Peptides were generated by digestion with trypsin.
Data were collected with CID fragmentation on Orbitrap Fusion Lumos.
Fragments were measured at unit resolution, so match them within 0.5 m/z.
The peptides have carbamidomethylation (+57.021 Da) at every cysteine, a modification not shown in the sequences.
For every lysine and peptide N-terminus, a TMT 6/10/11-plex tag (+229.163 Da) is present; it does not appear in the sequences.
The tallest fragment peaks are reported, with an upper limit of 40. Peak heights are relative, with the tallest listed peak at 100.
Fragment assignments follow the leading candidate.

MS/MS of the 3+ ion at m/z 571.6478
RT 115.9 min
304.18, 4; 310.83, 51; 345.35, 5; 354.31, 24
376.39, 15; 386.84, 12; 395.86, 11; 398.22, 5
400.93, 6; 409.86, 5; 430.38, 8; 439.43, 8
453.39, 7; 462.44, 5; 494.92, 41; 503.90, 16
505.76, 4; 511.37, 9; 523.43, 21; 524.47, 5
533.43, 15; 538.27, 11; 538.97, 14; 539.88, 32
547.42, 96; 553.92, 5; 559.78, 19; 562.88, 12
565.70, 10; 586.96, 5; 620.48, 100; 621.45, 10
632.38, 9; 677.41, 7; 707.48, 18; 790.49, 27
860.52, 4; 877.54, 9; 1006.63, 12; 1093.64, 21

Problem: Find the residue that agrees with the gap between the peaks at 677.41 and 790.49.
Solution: Peak-to-peak difference 113.08; matches leucine or isoleucine (L/I), residue mass 113.08.

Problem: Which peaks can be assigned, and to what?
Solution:
* 376.39 = y1 +K
* 523.43 = y2 +F
* 620.48 = y3 +P
* 310.83 = y3^2
* 707.48 = y4 +S
* 354.31 = y4^2
* 462.44 = y6^2 +SE
* 677.41 = b4
* 790.49 = b5 +L
* 395.86 = b5^2
* 877.54 = b6 +S
* 439.43 = b6^2
* 1006.63 = b7 +E
* 503.90 = b7^2
* 1093.64 = b8 +S
* 547.42 = b8^2
* 409.86 = y5-H2O^2
* 453.39 = y6-H2O^2
* 386.84 = b5-H2O^2
* 860.52 = b6-NH3
* 430.38 = b6-H2O^2
* 494.92 = b7-H2O^2
* 538.27 = b8-H2O^2
* 586.96 = b9-H2O^2
* 565.70 = precursor-H2O^3
* 524.47 = y2 M+1
* 621.45 = y3 M+1

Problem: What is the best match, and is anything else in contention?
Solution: MNTTLSESPFK
Est. probability: 99%
Other candidates: none found

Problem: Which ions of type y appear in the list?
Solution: y1, y2, y3, y4 and y6.

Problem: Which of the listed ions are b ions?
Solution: b4, b5, b6, b7 and b8.

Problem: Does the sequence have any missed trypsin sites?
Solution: Count: 0.

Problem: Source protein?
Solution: Inorganic pyrophosphatase (PPA1, Q15181), residues 243 to 253.